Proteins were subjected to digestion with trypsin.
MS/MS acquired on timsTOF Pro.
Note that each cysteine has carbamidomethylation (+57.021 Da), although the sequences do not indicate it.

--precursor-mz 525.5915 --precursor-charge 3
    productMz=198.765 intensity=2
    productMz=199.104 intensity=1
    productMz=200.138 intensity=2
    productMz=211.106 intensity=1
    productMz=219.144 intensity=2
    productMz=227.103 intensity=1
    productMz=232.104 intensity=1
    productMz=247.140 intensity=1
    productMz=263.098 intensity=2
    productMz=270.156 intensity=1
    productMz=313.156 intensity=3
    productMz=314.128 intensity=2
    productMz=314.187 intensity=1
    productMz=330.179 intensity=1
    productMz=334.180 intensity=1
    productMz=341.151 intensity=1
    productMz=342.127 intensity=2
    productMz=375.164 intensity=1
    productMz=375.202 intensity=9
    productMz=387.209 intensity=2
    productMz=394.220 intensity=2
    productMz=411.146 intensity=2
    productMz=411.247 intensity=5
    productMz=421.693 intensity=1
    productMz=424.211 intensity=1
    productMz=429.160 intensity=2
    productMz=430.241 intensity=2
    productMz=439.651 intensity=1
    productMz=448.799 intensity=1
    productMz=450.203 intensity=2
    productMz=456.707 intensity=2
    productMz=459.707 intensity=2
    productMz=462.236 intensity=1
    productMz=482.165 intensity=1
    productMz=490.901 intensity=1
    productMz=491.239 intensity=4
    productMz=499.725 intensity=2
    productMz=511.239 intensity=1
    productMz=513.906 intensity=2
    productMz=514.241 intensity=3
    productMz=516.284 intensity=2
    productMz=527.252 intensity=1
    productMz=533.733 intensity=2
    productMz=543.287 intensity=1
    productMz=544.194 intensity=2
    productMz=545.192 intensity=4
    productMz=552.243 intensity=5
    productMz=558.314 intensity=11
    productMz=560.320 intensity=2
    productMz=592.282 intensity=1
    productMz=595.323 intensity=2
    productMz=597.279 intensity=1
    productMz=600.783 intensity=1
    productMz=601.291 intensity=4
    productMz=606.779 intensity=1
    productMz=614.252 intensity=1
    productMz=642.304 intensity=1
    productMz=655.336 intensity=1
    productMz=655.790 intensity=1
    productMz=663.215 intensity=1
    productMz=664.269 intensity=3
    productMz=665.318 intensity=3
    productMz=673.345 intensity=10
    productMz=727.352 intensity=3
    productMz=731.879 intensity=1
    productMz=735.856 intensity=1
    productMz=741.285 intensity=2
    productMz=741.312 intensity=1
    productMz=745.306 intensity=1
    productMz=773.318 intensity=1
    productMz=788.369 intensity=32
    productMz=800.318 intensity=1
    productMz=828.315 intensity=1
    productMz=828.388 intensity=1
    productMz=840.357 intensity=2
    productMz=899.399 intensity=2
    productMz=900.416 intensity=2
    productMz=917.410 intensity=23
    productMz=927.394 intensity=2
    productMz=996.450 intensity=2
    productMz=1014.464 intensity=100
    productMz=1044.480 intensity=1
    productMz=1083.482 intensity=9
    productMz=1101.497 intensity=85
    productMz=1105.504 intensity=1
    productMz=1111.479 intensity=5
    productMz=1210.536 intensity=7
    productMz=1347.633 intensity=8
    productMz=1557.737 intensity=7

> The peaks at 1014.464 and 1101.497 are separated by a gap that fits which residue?
The spacing comes out at 87.033. That corresponds to serine (S), residue mass 87.032.

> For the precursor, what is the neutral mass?
1573.753 Da, obtained as 3 × (m/z − 1.00728).

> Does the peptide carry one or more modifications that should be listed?
No modifications to list.

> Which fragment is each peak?
* 411.247 = y3
* 558.314 = y4
* 673.345 = y5
* 788.369 = y6
* 917.410 = y7
* 1014.464 = y8
* 1101.497 = y9
* 600.783 = y10(2+)
* 1347.633 = y11
* 375.202 = b3
* 394.220 = y3-NH3
* 655.336 = y5-H2O
* 899.399 = y7-H2O
* 450.203 = y7-H2O(2+)
* 996.450 = y8-H2O
* 1083.482 = y9-H2O
* 665.318 = y11-H2O(2+)
* 211.106 = b2-NH3
* 543.287 = b5-H2O
* 200.138 = a2
* 227.103 = internal PE
* 342.127 = internal PED
* 429.160 = internal SPED
* 741.285 = internal PEDDFH

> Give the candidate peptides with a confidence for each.
NLFVSPEDDFHVR, secure

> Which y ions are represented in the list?
y3, y4, y5, y6, y7, y8, y9, y10 and y11.

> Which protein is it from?
Acetyl-coenzyme A carboxylase carboxyl transferase subunit beta (accD, A5FJY2), residues 43 to 55.